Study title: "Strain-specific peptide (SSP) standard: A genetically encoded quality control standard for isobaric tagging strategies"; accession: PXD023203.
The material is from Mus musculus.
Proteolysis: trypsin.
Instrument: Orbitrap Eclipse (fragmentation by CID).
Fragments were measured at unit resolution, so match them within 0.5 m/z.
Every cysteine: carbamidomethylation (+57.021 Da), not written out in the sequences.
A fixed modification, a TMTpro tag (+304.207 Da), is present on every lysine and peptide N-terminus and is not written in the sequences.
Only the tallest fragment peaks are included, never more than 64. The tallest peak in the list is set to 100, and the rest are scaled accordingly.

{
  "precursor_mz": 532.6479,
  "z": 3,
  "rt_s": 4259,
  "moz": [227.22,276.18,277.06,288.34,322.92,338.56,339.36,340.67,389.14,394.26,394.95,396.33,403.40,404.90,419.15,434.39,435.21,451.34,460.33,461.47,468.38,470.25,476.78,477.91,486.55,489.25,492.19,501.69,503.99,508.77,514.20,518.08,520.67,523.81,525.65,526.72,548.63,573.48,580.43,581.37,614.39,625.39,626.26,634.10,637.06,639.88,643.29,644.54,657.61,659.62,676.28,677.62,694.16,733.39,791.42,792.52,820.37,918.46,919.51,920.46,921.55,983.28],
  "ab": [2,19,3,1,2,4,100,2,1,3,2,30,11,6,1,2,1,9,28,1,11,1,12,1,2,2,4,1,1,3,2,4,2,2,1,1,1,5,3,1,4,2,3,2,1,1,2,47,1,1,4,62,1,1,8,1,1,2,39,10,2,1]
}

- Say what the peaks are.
  451.34: y1+, 580.43: y2+, 677.62: y3+, 339.36: y3++, 403.40: y4++, 476.78: y5++, 644.54: b3+, 791.42: b4+, 396.33: b4++, 919.51: b5+, 460.33: b5++, 508.77: b6++, 394.26: y4-H2O++, 581.37: y2+ iso1, 792.52: b4+ iso1, 920.46: b5+ iso1

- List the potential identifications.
  EPIFQPEK (confidence 99%)

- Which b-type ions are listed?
  b3, b4, b5 and b6.

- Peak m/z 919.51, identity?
  Peak at m/z 919.51, assigned b5+: the first 5 residues (EPIFQ), charge 1+.